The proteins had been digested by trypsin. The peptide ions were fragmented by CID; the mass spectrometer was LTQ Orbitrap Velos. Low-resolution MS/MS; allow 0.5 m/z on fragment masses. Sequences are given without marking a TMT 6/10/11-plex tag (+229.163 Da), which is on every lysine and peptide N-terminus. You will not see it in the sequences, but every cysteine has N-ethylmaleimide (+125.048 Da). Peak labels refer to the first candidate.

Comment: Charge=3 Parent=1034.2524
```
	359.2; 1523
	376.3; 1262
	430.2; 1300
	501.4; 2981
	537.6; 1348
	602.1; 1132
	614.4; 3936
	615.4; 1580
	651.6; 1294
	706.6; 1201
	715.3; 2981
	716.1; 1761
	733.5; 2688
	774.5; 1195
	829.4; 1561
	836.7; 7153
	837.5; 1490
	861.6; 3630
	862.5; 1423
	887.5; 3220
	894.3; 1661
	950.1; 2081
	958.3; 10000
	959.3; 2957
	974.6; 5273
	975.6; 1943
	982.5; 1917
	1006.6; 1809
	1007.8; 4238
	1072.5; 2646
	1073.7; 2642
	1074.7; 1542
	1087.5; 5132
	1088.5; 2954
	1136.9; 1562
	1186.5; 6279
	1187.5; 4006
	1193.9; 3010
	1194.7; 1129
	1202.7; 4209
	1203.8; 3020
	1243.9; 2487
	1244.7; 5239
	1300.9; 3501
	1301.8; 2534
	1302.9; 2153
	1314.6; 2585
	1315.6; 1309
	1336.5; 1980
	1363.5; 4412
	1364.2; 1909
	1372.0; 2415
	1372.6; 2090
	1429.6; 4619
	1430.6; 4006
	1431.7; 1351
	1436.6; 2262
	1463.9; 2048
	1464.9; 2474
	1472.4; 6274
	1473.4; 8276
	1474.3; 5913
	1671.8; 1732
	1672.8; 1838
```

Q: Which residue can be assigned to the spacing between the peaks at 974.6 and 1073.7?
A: The gap is 99.1, which matches valine (V), residue mass 99.1.

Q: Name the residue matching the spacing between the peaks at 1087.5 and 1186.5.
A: Gap: 99.0 | Match: valine (V) | Residue mass: 99.1

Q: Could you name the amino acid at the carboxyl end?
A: Lysine [K].

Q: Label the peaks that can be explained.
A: 376.3 y1+; 733.5 y2+; 861.6 y3+; 974.6 y4+; 1073.7 y5+; 537.6 y5++; 1202.7 y6+; 602.1 y6++; 1301.8 y7+; 651.6 y7++; 894.3 y11++; 1007.8 y14++; 1072.5 y15++; 1136.9 y16++; 1193.9 y17++; 1244.7 y18++; 1300.9 y19++; 1336.5 y20++; 1372.0 y21++; 430.2 b2+; 614.4 b4+; 829.4 b6+; 1087.5 b8+; 1186.5 b9+; 1314.6 b11+; 1429.6 b12+; 1671.8 b14+; 950.1 b16++; 1363.5 b21++; 359.2 b1+ or y1-NH3+; 715.3 b5+ or b12++; 836.7 b14++ or y10++; 958.3 y13++ or b7+; 615.4 b4+ 13C; 862.5 y3+ 13C; 975.6 y4+ 13C; 1074.7 y5+ 13C; 1088.5 b8+ 13C; 1187.5 b9+ 13C; 1203.8 y6+ 13C; 1302.9 y7+ 13C; 1315.6 b11+ 13C; 1430.6 b12+ 13C; 1672.8 b14+ 13C

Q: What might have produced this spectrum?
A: EAALTNEEVGADLEQVEVLQKK
Estimated confidence: very high, 99%

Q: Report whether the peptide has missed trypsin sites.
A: The number of missed sites is 1: after K21.